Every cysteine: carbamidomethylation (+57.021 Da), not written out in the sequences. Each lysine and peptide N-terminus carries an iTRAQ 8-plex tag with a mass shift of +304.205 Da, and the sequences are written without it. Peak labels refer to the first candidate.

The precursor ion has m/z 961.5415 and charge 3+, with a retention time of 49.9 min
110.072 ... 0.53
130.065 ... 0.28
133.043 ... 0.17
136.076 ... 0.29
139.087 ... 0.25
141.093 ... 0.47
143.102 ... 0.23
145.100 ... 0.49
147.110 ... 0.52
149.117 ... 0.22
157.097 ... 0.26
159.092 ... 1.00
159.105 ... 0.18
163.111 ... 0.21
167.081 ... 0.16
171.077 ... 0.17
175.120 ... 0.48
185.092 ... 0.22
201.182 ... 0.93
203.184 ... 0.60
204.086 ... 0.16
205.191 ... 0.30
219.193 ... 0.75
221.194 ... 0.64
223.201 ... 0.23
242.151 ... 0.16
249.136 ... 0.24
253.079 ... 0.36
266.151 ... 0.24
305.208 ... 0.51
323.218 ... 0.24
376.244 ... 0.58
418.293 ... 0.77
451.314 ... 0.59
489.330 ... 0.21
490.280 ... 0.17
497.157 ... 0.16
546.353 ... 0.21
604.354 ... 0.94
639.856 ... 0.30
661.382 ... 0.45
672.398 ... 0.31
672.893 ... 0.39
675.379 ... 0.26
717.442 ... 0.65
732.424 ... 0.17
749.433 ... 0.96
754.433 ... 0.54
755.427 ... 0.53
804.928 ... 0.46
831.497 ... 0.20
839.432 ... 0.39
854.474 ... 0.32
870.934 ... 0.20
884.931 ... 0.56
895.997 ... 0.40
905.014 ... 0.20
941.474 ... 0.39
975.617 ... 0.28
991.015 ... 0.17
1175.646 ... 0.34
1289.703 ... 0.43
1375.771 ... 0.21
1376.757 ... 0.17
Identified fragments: [(175.120, "y1 +R"), (749.433, "y7"), (1175.646, "y11"), (1375.771, "y13 +TV"), (418.293, "b1 +L"), (546.353, "b2 +Q"), (661.382, "b3 +D"), (732.424, "b4 +A"), (831.497, "b5 +V"), (754.433, "b8^2 +EKD"), (854.474, "b10^2 +TV"), (905.014, "b11^2 +T"), (675.379, "y6-NH3"), (895.997, "b11-H2O^2")]
Candidate: LQDAVEKDTVTIPDGGFTIVR (99%)
Modifications: only the fixed ones
Elemental formula: C114[13C]14H212N32[15N]2O40
Explained intensity: 23%
Bonds covered: 10 of 20
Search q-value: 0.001
Observed mass: 2881.603 Da
Order not shown by the fragments: E6-D8, T9-V10, I12-D14, G15-V20

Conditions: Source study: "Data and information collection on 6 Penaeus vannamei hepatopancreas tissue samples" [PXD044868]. organism=Penaeus vannamei. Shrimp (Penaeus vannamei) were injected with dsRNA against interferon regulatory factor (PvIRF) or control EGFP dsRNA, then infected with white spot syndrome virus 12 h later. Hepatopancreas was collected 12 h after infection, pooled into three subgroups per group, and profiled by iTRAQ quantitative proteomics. Experimental condition: material: hepatopancreas; treatment: white spot syndrome virus infection; time: 12 h post infection. Proteins were cut into peptides with trypsin. The spectra were recorded on Q Exactive HF.